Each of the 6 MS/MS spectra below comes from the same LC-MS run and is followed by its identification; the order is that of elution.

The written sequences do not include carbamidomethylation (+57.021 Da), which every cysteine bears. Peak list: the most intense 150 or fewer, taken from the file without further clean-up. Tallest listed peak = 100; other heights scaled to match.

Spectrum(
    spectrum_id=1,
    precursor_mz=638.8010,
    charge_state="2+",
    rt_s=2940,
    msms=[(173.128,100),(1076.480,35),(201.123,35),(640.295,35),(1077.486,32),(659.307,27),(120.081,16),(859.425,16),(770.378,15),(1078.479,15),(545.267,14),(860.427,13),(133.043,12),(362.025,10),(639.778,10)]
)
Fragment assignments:
545.267: y5
659.307: y6 +N
859.425: y8 +TV
1076.480: y10 +GC
201.123: b2 +SI
173.128: a2
133.043: immonium C(cam)
860.427: y8 isotope
1077.486: y10 isotope
Best match: SIGCTVNGESPR
Confidence in the match: fairly high, 90%
Alternatives: none close
Explained intensity: 74%
Bonds covered: 4 of 11

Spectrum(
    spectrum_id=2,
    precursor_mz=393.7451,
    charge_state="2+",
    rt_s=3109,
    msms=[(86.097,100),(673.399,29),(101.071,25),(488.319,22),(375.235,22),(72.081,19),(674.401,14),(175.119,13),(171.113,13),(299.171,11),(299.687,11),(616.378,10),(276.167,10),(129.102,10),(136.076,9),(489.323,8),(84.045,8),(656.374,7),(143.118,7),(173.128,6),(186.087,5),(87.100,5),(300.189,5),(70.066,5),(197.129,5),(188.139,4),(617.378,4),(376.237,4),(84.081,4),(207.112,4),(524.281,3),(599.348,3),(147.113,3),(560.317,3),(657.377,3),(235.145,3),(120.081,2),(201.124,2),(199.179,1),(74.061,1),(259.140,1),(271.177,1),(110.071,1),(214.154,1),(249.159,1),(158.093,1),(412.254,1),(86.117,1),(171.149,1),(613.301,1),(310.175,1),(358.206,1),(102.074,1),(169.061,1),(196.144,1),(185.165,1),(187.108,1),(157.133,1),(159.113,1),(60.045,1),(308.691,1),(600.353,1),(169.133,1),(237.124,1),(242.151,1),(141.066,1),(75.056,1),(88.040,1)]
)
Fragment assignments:
175.119: y1 +R
276.167: y2 +T
375.235: y3 +V
488.319: y4 +I
616.378: y5 +Q
308.691: y5++
673.399: y6 +G
171.113: b2 +LG
299.171: b3 +Q
412.254: b4 +I
158.093: y1-NH3
259.140: y2-NH3
358.206: y3-NH3
599.348: y5-NH3
299.687: y5-H2O++
656.374: y6-NH3
143.118: a2
271.177: a3
173.128: internal VT-CO
186.087: internal GQ
201.124: internal VT
214.154: internal QI-CO
242.151: internal QI
72.081: immonium V
74.061: immonium T
84.045: immonium Q-NH3
86.097: immonium L/I
101.071: immonium Q
87.100: immonium L/I isotope
102.074: immonium Q isotope
300.189: y5-H2O++ isotope
376.237: y3 isotope
489.323: y4 isotope
600.353: y5-NH3 isotope
617.378: y5 isotope
657.377: y6-NH3 isotope
674.401: y6 isotope
Best match: LGQIVTR
Confidence in the match: high, 99%
Alternatives: none close
Explained intensity: 84%
Bonds covered: 6 of 6

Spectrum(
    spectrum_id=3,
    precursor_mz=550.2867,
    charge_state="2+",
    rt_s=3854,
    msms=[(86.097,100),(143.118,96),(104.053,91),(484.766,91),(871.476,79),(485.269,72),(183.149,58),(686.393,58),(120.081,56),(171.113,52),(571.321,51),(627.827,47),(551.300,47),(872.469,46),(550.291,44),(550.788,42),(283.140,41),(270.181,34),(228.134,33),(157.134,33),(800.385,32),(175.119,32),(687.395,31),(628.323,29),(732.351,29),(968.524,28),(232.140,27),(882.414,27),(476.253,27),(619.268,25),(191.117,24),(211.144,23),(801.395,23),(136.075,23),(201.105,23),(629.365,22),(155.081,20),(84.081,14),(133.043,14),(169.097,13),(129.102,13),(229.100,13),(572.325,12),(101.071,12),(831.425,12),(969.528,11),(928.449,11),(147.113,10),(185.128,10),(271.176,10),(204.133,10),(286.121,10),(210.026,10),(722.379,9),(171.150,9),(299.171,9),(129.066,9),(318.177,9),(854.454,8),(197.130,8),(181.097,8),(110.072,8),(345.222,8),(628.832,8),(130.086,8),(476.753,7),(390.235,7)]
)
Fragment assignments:
175.119: y1 +R
232.140: y2 +G
345.222: y3 +I
571.321: y5 +PE
800.385: y8 +GGD
928.449: y10 +GA
171.113: b2 +GL
228.134: b3 +G
299.171: b4 +A
143.118: a2
271.176: a4
86.097: immonium L/I
572.325: y5 isotope
801.395: y8 isotope
Best match: GLGAGGDPEIGR as its M+1 isotope
Confidence in the match: fairly high, 90%
Alternatives: none close
Explained intensity: 26%
Bonds covered: 7 of 11

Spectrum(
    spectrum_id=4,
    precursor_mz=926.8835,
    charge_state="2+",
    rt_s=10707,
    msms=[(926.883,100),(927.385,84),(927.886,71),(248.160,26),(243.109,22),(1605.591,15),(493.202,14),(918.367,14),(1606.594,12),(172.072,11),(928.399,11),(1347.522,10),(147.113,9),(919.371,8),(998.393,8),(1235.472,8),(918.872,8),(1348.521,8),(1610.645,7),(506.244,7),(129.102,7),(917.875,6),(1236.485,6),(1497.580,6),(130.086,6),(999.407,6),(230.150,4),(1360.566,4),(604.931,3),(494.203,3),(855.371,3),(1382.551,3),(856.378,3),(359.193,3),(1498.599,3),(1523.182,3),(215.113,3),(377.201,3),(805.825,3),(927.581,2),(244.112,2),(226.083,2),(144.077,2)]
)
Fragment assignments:
147.113: y1 +K
248.160: y2 +T
377.201: y3 +E
506.244: y4 +E
855.371: y7 +SFD
1235.472: y10 +GWD(+21.98)
1382.551: y11 +F
1497.580: y12 +D
1610.645: y13 +L
805.825: y13++
172.072: b2 +NG
243.109: b3 +A
998.393: b9
1347.522: b12 +SFD
1605.591: b14 +EE
129.102: y1-H2O
130.086: y1-NH3
230.150: y2-H2O
359.193: y3-H2O
226.083: b3-NH3
144.077: a2
215.113: a3
917.875: precursor-H2O++
918.367: precursor-NH3++
926.883: precursor++
244.112: b3 isotope
856.378: y7 isotope
918.872: precursor-NH3++ isotope
919.371: precursor-NH3++ 2nd isotope
927.385: precursor++ isotope
927.886: precursor++ 2nd isotope
1236.485: y10 isotope
1348.521: b12 isotope
1606.594: b14 isotope
Best match: NGALDFGWDSFDEETK with a sodium ion in place of a proton (+21.982 Da); the site is not settled
Confidence in the match: fairly high, 90%
Alternatives: none close

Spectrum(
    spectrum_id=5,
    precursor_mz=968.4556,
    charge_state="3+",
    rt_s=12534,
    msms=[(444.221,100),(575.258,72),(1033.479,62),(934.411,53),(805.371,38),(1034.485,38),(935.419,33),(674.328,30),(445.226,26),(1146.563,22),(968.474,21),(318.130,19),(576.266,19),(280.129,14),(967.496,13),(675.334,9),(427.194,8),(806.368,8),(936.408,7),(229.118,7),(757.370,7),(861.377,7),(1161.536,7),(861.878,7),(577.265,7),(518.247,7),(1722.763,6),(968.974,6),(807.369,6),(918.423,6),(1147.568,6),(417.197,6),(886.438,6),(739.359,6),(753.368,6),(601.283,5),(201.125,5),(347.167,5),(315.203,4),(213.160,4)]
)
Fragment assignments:
347.167: y3 +GDR
444.221: y4 +P
674.328: y6 +VM
1722.763: y16
318.130: b3 +TTD
417.197: b4 +V
518.247: b5 +T
427.194: y4-NH3
757.370: b8-H2O
1161.536: b11-H2O
201.125: internal VT
213.160: internal IV
229.118: internal VE
445.226: y4 isotope
675.334: y6 isotope
Best match: TTDVTGSIEQFTADDGTIVEM(+15.99)VMPGDR as its M+2 isotope
Confidence in the match: fairly high, 85%
Alternatives: none close
Explained intensity: 34%
Bonds covered: 7 of 26

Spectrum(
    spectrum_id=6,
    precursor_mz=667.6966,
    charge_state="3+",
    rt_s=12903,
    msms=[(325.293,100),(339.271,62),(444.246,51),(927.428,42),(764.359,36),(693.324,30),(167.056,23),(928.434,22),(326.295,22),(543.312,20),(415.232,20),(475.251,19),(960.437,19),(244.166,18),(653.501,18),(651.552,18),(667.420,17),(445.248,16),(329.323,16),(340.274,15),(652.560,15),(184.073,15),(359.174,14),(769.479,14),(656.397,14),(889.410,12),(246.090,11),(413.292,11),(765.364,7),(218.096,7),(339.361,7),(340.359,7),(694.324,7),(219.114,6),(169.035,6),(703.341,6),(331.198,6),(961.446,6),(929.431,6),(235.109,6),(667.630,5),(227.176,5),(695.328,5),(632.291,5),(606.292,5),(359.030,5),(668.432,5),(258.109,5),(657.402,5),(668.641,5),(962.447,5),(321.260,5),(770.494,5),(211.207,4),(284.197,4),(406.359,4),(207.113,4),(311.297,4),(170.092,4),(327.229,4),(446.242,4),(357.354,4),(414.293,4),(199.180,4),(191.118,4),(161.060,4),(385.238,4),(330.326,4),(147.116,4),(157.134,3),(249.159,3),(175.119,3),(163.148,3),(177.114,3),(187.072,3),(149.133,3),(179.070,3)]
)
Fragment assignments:
444.246: y4
543.312: y5 +V
656.397: y6 +L
769.479: y7 +L
246.090: b2 +NM
359.174: b3 +I
218.096: a2
445.248: y4 isotope
657.402: y6 isotope
Best match: NMITGSATADVGLLLVPAEK as its M+1 isotope
Confidence in the match: fairly high, 90%
Alternatives: none close
Explained intensity: 17%
Bonds covered: 6 of 19

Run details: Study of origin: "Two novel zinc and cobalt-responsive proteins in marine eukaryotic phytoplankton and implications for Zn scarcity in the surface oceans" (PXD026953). The study asks how marine diatoms respond at the proteome level to scarce zinc and cobalt, and identifies two Zn/Co responsive proteins (ZCRP-A and ZCRP-B). In this dataset, Thalassiosira pseudonana cultures grown with added zinc (no cobalt) or with a range of added cobalt (no zinc) were analysed by label-free global proteomics. Proteolysis was carried out with trypsin. Run on Q Exactive.